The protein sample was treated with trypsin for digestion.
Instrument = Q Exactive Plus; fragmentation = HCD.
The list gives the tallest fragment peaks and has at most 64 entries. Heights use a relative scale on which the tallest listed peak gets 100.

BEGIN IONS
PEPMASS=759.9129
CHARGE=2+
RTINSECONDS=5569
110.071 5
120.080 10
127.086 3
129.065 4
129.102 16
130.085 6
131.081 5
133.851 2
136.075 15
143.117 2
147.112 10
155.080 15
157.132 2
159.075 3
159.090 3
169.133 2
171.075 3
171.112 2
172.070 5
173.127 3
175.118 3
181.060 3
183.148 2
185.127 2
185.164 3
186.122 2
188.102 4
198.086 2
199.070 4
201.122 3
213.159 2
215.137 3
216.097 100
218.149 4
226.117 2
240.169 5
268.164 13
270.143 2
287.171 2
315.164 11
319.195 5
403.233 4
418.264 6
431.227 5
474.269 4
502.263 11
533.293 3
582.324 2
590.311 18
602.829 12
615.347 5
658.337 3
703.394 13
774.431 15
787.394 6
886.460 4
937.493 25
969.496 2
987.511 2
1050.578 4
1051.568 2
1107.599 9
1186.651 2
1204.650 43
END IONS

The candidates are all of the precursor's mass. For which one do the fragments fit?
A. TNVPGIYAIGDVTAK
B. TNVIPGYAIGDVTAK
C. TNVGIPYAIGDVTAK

The answer is A. Matched b and y ion counts: 16 for A, 14 for B and 14 for C.

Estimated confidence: 0.99
Interpreted peaks:
  127.086 int PG-CO
  129.102 y1-H2O
  130.085 y1-NH3
  136.075 Y immonium
  143.117 int GI-CO
  147.112 y1
  155.080 int PG
  157.132 int AI-CO
  171.112 int GI
  185.127 int AI
  188.102 a2
  198.086 b2-H2O
  199.070 b2-NH3
  201.122 y2-NH3
  216.097 b2
  218.149 y2
  268.164 int PGI
  287.171 a3
  315.164 b3
  319.195 y3
  418.264 y4
  431.227 int PGIY
  502.263 int PGIYA
  533.293 y5
  582.324 b6
  590.311 y6
  602.829 y12^2
  615.347 int PGIYAI
  703.394 y7
  774.431 y8
  937.493 y9
  969.496 b10-NH3
  1050.578 y10
  1107.599 y11
  1204.650 y12